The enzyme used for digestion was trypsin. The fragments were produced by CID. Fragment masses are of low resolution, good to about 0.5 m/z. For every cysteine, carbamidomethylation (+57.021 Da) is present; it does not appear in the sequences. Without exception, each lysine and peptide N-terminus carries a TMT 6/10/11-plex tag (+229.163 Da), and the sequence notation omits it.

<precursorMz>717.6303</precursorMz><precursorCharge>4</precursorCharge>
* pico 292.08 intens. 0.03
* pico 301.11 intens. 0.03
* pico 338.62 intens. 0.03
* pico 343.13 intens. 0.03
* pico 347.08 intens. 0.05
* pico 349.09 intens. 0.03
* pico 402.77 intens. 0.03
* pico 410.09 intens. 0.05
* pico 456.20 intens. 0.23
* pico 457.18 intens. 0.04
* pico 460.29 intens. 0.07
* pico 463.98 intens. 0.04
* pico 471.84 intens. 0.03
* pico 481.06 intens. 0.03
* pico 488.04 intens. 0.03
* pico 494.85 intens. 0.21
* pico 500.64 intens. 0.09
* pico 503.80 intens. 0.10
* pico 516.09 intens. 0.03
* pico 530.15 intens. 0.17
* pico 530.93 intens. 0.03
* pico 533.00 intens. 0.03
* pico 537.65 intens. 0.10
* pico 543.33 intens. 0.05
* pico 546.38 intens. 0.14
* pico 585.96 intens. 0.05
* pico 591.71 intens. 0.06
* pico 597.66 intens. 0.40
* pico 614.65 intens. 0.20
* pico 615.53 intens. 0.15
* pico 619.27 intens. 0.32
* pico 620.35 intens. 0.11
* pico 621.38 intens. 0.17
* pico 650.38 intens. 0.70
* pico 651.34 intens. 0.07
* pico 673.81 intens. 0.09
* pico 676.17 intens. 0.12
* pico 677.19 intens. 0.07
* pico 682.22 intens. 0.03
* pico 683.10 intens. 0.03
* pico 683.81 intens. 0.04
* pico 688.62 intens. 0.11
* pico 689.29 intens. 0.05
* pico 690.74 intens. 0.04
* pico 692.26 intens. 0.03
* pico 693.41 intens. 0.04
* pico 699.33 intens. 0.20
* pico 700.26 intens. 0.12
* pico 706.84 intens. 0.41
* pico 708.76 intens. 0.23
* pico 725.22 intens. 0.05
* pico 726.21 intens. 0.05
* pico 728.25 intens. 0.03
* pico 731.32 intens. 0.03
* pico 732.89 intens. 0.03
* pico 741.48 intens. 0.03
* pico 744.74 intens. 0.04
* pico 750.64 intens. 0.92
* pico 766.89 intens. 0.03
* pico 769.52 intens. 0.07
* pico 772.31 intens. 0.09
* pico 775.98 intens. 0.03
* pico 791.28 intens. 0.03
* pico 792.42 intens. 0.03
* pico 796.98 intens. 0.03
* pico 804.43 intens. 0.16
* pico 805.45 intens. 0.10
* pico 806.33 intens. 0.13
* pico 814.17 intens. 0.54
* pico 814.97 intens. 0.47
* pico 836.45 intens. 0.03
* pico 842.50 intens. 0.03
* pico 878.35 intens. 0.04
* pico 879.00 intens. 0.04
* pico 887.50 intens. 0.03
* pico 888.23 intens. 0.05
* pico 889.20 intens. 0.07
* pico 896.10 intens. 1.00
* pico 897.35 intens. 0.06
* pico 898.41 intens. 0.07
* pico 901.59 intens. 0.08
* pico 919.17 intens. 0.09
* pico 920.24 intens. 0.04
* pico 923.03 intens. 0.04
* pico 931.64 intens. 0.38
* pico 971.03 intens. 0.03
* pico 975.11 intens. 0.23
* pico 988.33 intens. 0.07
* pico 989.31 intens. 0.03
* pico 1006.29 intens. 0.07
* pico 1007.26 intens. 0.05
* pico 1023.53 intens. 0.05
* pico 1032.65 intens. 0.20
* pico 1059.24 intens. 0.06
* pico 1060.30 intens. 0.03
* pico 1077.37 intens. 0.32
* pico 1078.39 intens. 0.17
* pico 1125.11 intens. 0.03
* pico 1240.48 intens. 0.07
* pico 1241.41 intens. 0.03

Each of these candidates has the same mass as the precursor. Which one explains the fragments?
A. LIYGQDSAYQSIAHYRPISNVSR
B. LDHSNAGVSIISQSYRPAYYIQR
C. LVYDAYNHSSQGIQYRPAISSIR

A fits best. The matched b and y ions number 36 for A, 13 for B and 9 for C.

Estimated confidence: high
Annotation:
896.10: y15 2+
750.64: y13 2+ or y20 3+
650.38: y11 2+ or y17 3+
814.17: y14 2+
706.84: y12 2+
597.66: y15 3+
931.64: y16 2+
1077.37: b8
619.27: b3
975.11: y17 2+
456.20: b2
699.33: b16 3+
614.65: y10 2+
1032.65: y18 2+
1078.39: b8 iso1
621.38: y16 3+
804.43: b5
546.38: y9 2+
676.17: b4
620.35: b3 iso1
688.62: y18 3+
503.80: b7 2+
805.45: b5 iso1
772.31: y7
919.17: b6
500.64: y13 3+
1240.48: b9
1006.29: b7
677.19: b4 iso1
1007.26: b7 iso1
920.24: b6 iso1
1241.41: b9 iso1
1125.11: y20 2+